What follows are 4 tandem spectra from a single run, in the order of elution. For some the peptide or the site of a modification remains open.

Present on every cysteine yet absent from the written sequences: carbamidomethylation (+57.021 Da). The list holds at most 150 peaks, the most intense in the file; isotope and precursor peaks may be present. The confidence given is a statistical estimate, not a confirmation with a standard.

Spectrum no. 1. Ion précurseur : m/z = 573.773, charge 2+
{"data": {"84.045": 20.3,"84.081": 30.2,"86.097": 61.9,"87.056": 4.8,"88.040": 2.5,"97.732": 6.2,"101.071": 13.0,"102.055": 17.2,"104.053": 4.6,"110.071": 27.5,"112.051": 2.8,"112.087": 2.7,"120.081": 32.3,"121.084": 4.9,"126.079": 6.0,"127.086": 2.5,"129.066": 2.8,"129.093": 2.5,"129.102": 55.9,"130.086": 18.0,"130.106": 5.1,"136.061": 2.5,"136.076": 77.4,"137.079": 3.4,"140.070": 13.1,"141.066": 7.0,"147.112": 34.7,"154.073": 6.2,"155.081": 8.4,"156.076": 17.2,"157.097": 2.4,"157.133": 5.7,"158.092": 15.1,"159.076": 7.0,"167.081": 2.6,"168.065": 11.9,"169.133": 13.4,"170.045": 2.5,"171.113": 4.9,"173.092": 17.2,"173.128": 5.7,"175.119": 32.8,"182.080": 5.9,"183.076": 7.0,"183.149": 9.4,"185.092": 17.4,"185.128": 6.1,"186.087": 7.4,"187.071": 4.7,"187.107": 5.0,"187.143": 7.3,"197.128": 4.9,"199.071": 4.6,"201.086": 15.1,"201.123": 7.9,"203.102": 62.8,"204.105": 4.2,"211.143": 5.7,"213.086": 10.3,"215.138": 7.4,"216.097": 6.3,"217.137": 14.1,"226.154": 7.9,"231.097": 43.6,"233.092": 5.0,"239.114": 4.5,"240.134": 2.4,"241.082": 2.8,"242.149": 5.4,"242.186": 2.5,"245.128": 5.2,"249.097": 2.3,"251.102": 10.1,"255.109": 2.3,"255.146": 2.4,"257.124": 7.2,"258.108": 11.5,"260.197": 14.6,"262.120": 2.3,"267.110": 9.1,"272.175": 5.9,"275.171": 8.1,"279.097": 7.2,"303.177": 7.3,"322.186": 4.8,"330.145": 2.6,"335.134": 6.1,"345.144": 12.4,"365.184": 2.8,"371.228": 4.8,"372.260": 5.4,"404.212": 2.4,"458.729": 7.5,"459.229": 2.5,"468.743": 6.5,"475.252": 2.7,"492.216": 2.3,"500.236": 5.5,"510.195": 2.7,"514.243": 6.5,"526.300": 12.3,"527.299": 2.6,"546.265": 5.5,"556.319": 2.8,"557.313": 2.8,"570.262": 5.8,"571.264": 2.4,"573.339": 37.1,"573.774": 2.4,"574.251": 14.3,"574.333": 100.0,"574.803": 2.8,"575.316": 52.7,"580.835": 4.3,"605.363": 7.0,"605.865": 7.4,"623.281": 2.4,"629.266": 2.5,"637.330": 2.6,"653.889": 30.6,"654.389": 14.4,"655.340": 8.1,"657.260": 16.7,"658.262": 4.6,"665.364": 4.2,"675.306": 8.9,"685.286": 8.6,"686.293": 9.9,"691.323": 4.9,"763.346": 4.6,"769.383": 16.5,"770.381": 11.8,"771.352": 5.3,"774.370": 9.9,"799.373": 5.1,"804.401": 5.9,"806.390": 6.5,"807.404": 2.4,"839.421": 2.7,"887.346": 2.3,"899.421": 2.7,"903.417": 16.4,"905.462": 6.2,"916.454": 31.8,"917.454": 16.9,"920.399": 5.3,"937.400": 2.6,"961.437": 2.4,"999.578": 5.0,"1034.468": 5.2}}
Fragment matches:
* 147.112 = y1 +K
* 260.197 = y2 +L
* 526.300 = y4 +HE
* 655.340 = y5 +E
* 769.383 = y6 +N
* 916.454 = y7 +F
* 458.729 = y7^2+
* 231.097 = b2 +TE
* 887.346 = b7
* 129.102 = y1-H2O
* 130.086 = y1-NH3
* 242.186 = y2-H2O
* 371.228 = y3-H2O
* 637.330 = y5-H2O
* 899.421 = y7-NH3
* 514.243 = y8-H2O^2+
* 213.086 = b2-H2O
* 203.102 = a2
* 573.774 = precursor^2+
* 510.195 = internal NEHE
* 84.045 = Imm-E-H2O
* 84.081 = Imm-K-NH3
* 86.097 = Imm-L/I
* 87.056 = Imm-N
* 102.055 = Imm-E
* 110.071 = Imm-H
* 120.081 = Imm-F
* 121.084 = Imm-F isotope
* 130.106 = y1-H2O isotope
* 204.105 = a2 isotope
* 459.229 = y7^2+ isotope
* 527.299 = y4 isotope
* 770.381 = y6 isotope
* 917.454 = y7 isotope
Putative peptide: TEFNEHELK
Confidence in the match: confident
PTMs: none; Chemical formula: C50H75N13O18; Intensity explained: 36%; Species: Mus musculus; Measured neutral mass: 1145.531 Da

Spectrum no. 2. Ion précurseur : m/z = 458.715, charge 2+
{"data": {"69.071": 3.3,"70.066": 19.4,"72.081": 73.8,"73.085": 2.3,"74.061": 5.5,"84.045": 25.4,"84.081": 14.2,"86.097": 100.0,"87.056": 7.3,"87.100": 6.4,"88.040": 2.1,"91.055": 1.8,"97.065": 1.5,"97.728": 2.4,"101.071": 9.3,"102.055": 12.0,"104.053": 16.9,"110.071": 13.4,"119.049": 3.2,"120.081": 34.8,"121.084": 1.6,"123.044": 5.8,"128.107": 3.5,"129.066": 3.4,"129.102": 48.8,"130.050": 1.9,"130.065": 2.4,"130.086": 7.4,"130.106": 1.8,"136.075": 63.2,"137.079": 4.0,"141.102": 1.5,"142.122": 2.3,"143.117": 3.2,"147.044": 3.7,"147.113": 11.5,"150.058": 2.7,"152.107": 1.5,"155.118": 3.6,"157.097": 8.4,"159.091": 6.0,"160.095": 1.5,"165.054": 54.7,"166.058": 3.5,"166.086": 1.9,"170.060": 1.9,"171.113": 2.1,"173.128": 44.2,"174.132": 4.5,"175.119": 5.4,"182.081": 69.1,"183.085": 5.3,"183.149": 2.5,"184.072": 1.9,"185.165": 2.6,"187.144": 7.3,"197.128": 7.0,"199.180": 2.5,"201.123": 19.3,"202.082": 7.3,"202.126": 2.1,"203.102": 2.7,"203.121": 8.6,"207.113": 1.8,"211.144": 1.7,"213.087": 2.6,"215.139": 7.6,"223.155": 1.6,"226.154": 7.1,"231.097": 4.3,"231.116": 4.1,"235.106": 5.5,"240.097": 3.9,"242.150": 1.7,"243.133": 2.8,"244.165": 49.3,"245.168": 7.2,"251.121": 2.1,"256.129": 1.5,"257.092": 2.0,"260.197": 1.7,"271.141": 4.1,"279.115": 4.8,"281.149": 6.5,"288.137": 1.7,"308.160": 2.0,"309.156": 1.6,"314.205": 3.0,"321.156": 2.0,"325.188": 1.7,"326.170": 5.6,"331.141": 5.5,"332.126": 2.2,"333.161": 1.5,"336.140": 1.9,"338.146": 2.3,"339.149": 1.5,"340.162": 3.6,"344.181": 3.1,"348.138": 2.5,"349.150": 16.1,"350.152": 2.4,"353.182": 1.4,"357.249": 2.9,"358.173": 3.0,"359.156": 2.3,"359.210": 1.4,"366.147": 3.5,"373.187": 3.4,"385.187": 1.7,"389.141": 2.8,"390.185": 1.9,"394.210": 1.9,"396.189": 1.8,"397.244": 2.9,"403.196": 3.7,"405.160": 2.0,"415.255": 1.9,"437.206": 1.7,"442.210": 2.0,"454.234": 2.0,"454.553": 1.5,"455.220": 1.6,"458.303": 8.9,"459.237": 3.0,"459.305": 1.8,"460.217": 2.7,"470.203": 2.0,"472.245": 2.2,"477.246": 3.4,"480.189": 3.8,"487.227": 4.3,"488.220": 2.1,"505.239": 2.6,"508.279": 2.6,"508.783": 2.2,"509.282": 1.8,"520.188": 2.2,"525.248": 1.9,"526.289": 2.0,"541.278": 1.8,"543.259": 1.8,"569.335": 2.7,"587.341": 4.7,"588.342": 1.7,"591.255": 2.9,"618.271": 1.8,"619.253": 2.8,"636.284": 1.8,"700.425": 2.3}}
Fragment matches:
* 182.081 = y1 +Y
* 281.149 = y2 +V
* 157.097 = b2 +GV
* 271.141 = b3 +N
* 358.173 = b4 +S
* 505.239 = b5 +F
* 636.284 = b6 +M
* 340.162 = b4-H2O
* 487.227 = b5-H2O
* 488.220 = b5-NH3
* 618.271 = b6-H2O
* 619.253 = b6-NH3
* 129.102 = a2
* 477.246 = a5
* 331.141 = internal NSF-H2O
* 348.138 = internal SFM-H2O
* 349.150 = internal NSF
* 366.147 = internal SFM
* 480.189 = internal NSFM
* 72.081 = Imm-V
* 87.056 = Imm-N
* 104.053 = Imm-M
* 120.081 = Imm-F
* 136.075 = Imm-Y
* 73.085 = Imm-V isotope
* 121.084 = Imm-F isotope
* 137.079 = Imm-Y isotope
* 183.085 = y1 isotope
* 350.152 = internal NSF isotope
Putative peptide: GVNSFMVY
Confidence in the match: leaning
Measured neutral mass: 915.415 Da

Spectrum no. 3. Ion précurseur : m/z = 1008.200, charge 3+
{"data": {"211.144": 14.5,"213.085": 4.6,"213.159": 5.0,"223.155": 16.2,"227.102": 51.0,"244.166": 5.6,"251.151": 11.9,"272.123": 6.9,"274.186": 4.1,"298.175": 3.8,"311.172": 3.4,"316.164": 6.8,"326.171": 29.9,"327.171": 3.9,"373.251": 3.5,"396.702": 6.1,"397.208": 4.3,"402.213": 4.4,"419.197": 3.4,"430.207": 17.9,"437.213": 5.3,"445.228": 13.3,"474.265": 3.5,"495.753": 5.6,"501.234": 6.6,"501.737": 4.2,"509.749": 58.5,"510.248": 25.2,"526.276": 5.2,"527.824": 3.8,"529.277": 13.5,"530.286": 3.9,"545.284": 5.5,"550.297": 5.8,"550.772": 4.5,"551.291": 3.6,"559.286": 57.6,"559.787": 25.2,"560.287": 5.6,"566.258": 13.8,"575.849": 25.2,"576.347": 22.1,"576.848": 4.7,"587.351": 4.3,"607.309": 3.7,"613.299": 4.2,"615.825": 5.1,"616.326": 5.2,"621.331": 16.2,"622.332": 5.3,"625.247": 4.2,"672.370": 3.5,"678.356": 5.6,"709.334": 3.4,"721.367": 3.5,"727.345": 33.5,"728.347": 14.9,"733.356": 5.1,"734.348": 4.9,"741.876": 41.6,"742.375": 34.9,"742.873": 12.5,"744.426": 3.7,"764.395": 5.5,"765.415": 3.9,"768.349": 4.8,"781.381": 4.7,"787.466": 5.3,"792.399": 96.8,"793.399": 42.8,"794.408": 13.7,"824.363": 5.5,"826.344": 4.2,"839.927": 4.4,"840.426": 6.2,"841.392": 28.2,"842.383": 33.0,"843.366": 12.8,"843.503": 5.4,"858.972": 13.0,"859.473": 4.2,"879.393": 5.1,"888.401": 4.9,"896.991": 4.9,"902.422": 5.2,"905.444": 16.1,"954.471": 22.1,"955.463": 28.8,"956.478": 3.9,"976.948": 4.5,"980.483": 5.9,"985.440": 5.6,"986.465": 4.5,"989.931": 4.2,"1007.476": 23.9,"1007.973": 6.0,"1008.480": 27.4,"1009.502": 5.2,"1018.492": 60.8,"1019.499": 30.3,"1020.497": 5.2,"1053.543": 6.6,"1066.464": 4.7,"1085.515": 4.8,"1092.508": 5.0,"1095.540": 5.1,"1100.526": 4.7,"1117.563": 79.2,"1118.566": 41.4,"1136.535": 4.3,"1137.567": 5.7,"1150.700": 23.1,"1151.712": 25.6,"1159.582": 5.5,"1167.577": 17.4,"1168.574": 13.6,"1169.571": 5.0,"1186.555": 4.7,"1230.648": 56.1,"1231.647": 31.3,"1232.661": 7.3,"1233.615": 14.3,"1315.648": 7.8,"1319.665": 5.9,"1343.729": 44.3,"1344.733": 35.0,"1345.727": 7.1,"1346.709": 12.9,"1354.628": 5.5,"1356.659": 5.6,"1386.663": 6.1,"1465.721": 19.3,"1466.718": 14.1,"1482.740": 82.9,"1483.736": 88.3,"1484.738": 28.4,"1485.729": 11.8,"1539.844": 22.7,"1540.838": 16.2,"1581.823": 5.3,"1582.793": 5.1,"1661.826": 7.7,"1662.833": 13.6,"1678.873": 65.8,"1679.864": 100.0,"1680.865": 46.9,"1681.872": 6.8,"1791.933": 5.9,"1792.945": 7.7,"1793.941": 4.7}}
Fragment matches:
* 526.276 = y5
* 613.299 = y6 +S
* 727.345 = y8 +GG
* 841.392 = y9 +N
* 954.471 = y10 +I
* 1053.543 = y11 +V
* 1167.577 = y12 +N
* 1482.740 = y15 +PAF
* 741.876 = y15^2+
* 1581.823 = y16 +V
* 1678.873 = y17 +P
* 839.927 = y17^2+
* 1791.933 = y18 +L
* 251.151 = b2 +HI
* 437.213 = b4 +AD
* 550.297 = b5 +L
* 621.331 = b6 +A
* 311.172 = b6^2+
* 678.356 = b7 +G
* 792.399 = b8 +N
* 396.702 = b8^2+
* 445.228 = b9^2+ +P
* 1018.492 = b10 +E
* 509.749 = b10^2+
* 1117.563 = b11 +V
* 559.286 = b11^2+
* 1230.648 = b12 +I
* 615.825 = b12^2+
* 1343.729 = b13 +L
* 672.370 = b13^2+
* 1539.844 = b15 +PV
* 709.334 = y8-H2O
* 824.363 = y9-NH3
* 1465.721 = y15-NH3
* 733.356 = y15-NH3^2+
* 1661.826 = y17-NH3
* 419.197 = b4-H2O
* 501.234 = b10-NH3^2+
* 1100.526 = b11-NH3
* 550.772 = b11-NH3^2+
* 607.309 = b12-NH3^2+
* 223.155 = a2
* 211.144 = internal LP
* 213.159 = internal VI
* 227.102 = internal PE
* 316.164 = internal PAF
* 326.171 = internal PEV
* 430.207 = internal PAFN
* 529.277 = internal PAFNV
* 501.737 = b10-NH3^2+ isotope
* 510.248 = b10^2+ isotope
* 559.787 = b11^2+ isotope
* 560.287 = b11^2+ 2nd isotope
* 616.326 = b12^2+ isotope
* 622.332 = b6 isotope
* 728.347 = y8 isotope
* 742.375 = y15^2+ isotope
* 742.873 = y15^2+ 2nd isotope
* 793.399 = b8 isotope
* 794.408 = b8 2nd isotope
* 840.426 = y17^2+ isotope
* 1019.499 = b10 isotope
* 1020.497 = b10 2nd isotope
* 1118.566 = b11 isotope
* 1168.574 = y12 isotope
* 1169.571 = y12 2nd isotope
* 1231.647 = b12 isotope
* 1232.661 = b12 2nd isotope
* 1344.733 = b13 isotope
* 1345.727 = b13 2nd isotope
* 1466.718 = y15-NH3 isotope
* 1483.736 = y15 isotope
* 1484.738 = y15 2nd isotope
* 1485.729 = y15 3rd isotope
* 1540.838 = b15 isotope
* 1662.833 = y17-NH3 isotope
* 1679.864 = y17 isotope
* 1680.865 = y17 2nd isotope
* 1681.872 = y17 3rd isotope
* 1792.945 = y18 isotope
* 1793.941 = y18 2nd isotope
Putative peptide: HIADLAGNPEVILPVPAFNVINGGSHAGNK selected as M+1
Confidence in the match: leaning
Other possibilities: HIADLAGNPEVILPVPAFN[Deamidated]VINGGSHAGNK - doubtful
A deamidated peptide is hard to tell from a heavier isotope of the unmodified one.
Measured neutral mass: 3021.578 Da (M+1 peak)

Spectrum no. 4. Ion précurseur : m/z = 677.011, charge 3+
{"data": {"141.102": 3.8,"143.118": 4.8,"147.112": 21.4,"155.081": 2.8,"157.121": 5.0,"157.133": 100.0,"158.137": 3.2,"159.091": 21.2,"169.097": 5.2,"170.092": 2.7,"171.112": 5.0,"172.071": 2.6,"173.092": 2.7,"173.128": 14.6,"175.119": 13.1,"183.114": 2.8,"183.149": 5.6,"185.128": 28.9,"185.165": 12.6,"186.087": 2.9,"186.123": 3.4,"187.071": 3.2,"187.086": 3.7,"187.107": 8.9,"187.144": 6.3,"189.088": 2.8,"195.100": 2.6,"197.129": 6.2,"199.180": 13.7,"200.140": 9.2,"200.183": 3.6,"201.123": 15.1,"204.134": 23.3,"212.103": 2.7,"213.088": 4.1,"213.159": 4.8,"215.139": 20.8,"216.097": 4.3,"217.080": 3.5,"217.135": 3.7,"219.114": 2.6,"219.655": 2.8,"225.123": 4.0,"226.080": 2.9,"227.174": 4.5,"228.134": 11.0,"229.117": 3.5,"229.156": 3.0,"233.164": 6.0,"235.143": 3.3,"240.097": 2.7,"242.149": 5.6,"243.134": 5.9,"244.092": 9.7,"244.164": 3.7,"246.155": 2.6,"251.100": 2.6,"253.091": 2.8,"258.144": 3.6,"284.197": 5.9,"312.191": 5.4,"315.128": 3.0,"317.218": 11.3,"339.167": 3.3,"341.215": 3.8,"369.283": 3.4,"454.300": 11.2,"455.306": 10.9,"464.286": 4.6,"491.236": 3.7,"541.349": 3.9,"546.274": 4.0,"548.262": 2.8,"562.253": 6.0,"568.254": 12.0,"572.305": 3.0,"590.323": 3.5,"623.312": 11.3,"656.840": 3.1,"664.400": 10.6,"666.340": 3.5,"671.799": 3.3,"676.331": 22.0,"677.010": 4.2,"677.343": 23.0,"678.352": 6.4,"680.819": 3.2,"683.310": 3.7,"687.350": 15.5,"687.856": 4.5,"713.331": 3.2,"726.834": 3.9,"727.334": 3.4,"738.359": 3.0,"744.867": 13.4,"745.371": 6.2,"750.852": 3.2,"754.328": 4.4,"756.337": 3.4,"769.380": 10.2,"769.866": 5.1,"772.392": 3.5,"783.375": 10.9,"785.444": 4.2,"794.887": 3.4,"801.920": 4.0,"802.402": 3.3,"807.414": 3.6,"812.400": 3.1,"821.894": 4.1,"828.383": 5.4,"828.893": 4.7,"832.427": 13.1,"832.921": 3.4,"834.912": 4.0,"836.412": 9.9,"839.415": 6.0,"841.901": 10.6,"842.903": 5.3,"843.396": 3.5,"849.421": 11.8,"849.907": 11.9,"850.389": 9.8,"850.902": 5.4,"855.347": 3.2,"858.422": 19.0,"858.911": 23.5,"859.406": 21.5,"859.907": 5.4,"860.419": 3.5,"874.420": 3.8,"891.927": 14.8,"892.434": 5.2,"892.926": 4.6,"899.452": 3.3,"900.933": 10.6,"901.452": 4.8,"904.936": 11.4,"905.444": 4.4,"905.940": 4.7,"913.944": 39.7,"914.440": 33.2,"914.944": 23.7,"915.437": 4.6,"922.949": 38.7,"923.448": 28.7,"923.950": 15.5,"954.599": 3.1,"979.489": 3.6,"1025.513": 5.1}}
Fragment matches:
* 147.112 = y1 +K
* 204.134 = y2 +G
* 317.218 = y3 +L
* 464.286 = y4 +F
* 664.400 = y6 +SL
* 687.350 = y12^2+
* 744.867 = y13^2+ +D
* 858.422 = y15^2+ +NI
* 922.949 = y16^2+ +E
* 979.489 = y17^2+ +I
* 185.128 = b2 +AI
* 186.123 = y2-H2O
* 187.107 = y2-NH3
* 849.421 = y15-H2O^2+
* 849.907 = y15-NH3^2+
* 913.944 = y16-H2O^2+
* 157.133 = a2
* 677.010 = precursor^3+
* 158.137 = a2 isotope
* 687.856 = y12^2+ isotope
* 745.371 = y13^2+ isotope
* 914.440 = y16-H2O^2+ isotope
* 914.944 = y16-H2O^2+ 2nd isotope
* 923.448 = y16^2+ isotope
* 923.950 = y16^2+ 2nd isotope
Putative peptide: AIENIDTLTNLESLFLGK with a calcium ion in place of two protons (+37.947 Da) (unlocalised)
Confidence in the match: fairly confident
Species: Mus musculus; Measured neutral mass: 2028.011 Da

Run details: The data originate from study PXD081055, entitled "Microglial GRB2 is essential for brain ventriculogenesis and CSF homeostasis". The sample originates from Mus musculus. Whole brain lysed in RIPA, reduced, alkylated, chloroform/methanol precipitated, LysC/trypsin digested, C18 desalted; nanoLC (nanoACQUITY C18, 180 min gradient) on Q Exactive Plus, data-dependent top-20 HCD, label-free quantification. Recorded for this sample: material: whole brain; genotype: microglia-specific Grb2 knockout (Cx3cr1-Cre Grb2 fl/fl); health: hydrocephalus. Digestion: trypsin. Run on Q Exactive Plus, fragmented with HCD.